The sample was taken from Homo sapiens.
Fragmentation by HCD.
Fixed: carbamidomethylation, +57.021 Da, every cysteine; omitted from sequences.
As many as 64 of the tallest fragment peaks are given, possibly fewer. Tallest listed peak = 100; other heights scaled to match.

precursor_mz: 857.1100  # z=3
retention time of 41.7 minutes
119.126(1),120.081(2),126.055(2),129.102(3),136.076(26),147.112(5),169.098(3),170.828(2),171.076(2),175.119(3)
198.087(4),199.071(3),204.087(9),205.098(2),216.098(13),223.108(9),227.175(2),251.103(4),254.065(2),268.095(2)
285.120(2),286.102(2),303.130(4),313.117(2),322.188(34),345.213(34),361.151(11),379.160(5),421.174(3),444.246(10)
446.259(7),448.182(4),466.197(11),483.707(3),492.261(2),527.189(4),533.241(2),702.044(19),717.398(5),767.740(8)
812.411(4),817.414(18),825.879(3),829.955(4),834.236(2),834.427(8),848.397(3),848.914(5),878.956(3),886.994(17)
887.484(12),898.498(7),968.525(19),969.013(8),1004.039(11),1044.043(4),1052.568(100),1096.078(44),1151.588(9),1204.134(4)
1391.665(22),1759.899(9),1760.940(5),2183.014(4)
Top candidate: YSQSPAYNSQYLLRPAANVTPTK (0.99)
Calculated mass: 2568.2973 Da
Precursor mass error: +4.2 ppm
Precursor neutral mass: 2568.308 Da
Interpreted peaks:
m/z 147.112: y1
m/z 345.213: y3
m/z 446.259: y4
m/z 898.498: y9
m/z 829.955: y15++
m/z 886.994: y16++
m/z 968.525: y17++
m/z 1004.039: y18++
m/z 1052.568: y19++
m/z 1096.078: y20++
m/z 251.103: b2
m/z 379.160: b3
m/z 466.197: b4
m/z 129.102: y1-H2O
m/z 1044.043: y19-NH3++
m/z 1151.588: y21-NH3++
m/z 361.151: b3-H2O
m/z 448.182: b4-H2O
m/z 223.108: a2
m/z 169.098: internal PA
m/z 198.087: internal SQ-H2O
m/z 216.098: internal SQ
m/z 227.175: internal LL
m/z 285.120: internal SQS-H2O
m/z 303.130: internal SQS
m/z 136.076: immonium Y